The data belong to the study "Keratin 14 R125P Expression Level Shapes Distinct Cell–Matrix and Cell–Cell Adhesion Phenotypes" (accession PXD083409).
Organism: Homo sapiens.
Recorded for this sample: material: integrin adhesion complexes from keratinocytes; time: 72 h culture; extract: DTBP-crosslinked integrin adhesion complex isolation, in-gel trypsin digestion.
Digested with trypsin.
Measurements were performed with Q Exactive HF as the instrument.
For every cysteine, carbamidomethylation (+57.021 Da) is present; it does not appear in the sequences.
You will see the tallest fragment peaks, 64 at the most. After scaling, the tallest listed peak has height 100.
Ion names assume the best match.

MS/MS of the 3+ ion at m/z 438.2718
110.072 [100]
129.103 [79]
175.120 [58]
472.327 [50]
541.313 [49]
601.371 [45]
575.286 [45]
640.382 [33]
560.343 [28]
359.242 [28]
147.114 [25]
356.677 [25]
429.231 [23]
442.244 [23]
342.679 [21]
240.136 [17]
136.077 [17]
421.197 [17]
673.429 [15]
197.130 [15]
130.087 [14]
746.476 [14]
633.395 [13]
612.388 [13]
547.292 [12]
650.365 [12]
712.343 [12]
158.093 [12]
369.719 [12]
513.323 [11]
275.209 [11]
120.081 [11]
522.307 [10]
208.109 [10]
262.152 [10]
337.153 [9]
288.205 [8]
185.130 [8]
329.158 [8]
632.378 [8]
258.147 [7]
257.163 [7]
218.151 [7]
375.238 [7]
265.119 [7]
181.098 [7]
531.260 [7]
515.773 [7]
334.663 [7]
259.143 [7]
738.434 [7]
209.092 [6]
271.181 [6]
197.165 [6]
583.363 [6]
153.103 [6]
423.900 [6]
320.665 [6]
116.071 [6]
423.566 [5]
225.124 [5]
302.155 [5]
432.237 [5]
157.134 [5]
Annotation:
147.11  y1 +K
275.21  y2 +K
560.34  y5 +GVE
673.43  y6 +L
329.16  b3 +GRD
442.24  b4 +I
541.31  b5 +V
640.38  b6 +V
129.10  y1-H2O
130.09  y1-NH3
262.15  b5-H2O++
612.39  a6
Likeliest peptide: GRDIVVLGVEKK
P(correct): 0.99
Monoisotopic mass: 1311.7874 Da
Precursor error: +4.7 ppm
Organism: Homo sapiens
Precursor neutral mass: 1311.794 Da